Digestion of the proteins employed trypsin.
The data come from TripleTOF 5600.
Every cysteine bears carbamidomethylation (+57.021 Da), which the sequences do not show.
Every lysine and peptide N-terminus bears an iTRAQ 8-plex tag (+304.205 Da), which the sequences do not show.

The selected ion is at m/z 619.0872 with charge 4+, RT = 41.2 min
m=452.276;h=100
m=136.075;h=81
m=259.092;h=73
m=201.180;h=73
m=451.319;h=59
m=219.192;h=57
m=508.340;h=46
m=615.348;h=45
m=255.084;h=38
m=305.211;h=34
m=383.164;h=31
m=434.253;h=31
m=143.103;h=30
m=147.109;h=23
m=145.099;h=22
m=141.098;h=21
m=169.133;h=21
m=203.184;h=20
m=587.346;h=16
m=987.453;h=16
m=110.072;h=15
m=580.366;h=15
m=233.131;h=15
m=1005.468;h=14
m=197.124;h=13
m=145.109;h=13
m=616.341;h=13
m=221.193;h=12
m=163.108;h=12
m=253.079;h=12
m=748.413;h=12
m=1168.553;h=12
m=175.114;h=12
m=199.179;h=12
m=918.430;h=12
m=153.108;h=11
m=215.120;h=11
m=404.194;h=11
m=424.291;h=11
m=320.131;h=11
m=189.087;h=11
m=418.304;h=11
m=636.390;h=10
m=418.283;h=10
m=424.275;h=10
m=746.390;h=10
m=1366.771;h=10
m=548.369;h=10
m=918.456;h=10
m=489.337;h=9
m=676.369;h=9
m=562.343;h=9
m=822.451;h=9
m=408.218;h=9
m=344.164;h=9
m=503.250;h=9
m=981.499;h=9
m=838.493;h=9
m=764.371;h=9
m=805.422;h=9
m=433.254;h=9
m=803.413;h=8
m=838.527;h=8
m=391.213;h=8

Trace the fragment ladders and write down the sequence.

With a charge of 4+, the precursor at m/z 619.0872 amounts to 2472.320 Da as a neutral molecule.

y ions, from the C-terminus, starting at water plus a proton (19.018):
y1 451.319: +432.301 = K(+304.21)
y2 508.340: +57.021 = G
y3 636.390: +128.050 = Q
y5 838.493: +202.103 = possibly T + T
Step from the last y ion to MH+: 1634.83 = a gap of unknown composition

b series, reading in from the N-terminus, initial value a proton (1.007):
b1 452.276: +451.269 = F with the terminal +304.21
b2 615.348: +163.072 = Y
b3 746.390: +131.042 = M
b4 803.413: +57.023 = G
b5 918.430: +115.017 = D
b6 1005.468: +87.038 = S

Between the cleavages of b 1005.468 and y 838.493, by the precursor mass: 630.37 = a gap of unknown composition

Reading, N- to C-terminus: FYMGDS[gap 630.37][gap 202.103]QGK (unresolved stretches are given as masses).

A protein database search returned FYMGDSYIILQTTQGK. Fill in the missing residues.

YIILQ accounts for the 630.37 gap (calc. 630.374).
TT accounts for the 202.103 gap (calc. 202.095).
Its calculated mass is 2472.318 Da, and the precursor gives 2472.320.

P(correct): 0.99
Identified fragments: 136.075 (imm Y), 305.211 (cleaved tag), 424.291 (a1), 451.319 (y1), 452.276 (b1), 508.340 (y2), 587.346 (a2), 615.348 (b2), 636.390 (y3), 746.390 (b3), 803.413 (b4), 838.493 (y5), 918.430 (b5), 987.453 (b6-H2O), 1005.468 (b6)